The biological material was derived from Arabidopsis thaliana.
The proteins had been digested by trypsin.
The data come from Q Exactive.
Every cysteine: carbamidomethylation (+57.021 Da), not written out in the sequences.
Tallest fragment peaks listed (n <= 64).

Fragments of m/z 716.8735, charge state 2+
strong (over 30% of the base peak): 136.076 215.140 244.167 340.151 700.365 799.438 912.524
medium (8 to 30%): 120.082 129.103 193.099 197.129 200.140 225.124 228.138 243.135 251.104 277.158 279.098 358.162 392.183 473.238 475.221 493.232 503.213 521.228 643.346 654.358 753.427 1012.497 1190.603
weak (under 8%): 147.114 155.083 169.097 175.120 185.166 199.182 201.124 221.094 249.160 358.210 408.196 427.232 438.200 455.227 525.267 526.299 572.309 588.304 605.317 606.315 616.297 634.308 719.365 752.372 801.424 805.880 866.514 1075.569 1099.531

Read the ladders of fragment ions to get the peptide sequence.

The 2+ precursor at m/z 716.8735 corresponds to a neutral mass of 1431.732 Da.

For the y series, read from the C-terminus and start from water plus a proton (19.018):
y1 147.114: +128.096 = K
y2 244.167: +97.053 = P
y3 358.210: +114.043 = N
y4 473.238: +115.028 = perhaps D
y5 572.309: +99.071 = V
y6 643.346: +71.037 = A
y7 700.365: +57.019 = G
y8 799.438: +99.073 = V
y9 912.524: +113.086 = L/I
y10 1075.569: +163.045 = Y
y11 1190.603: +115.034 = D
Interval from the last y ion to the full peptide (MH+): 242.14 = a gap that fits E + L/I, or K + N (order open)

Reading from the N-terminal end, the b series starts at a proton (1.007):
b2 243.135: +242.128 = a gap that fits E + L/I, or K + N (order open)
b3 358.162: +115.027 = D
b4 521.228: +163.066 = Y
b5 634.308: +113.080 = L/I

Combined: <gap 242.128>DYLVGAV<gap 115.028>NPK. These steps give only the mass of each gap. Read L as L or I.

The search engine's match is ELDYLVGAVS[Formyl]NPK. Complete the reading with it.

242.128 Da is EL, whose residues add up to 242.127.
115.028 Da is S[Formyl], whose residues add up to 115.027.
Total: 1431.725 Da calculated, 1431.732 Da from the precursor.

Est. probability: 0.90
Annotation:
m/z 129.103: y1-H2O
m/z 136.076: Imm-Y
m/z 147.114: y1
m/z 215.140: a2
m/z 225.124: b2-H2O
m/z 243.135: b2
m/z 244.167: y2
m/z 249.160: YL-CO internal
m/z 251.104: DY-CO internal
m/z 277.158: YL internal
m/z 279.098: DY internal
m/z 340.151: b3-H2O
m/z 358.162: b3
m/z 358.210: y3
m/z 392.183: LDY internal
m/z 455.227: y4-H2O
m/z 473.238: y4
m/z 493.232: a4
m/z 503.213: b4-H2O
m/z 521.228: b4
m/z 572.309: y5
m/z 606.315: a5
m/z 616.297: b5-H2O
m/z 634.308: b5
m/z 643.346: y6
m/z 700.365: y7
m/z 799.438: y8
m/z 912.524: y9
m/z 1075.569: y10
m/z 1190.603: y11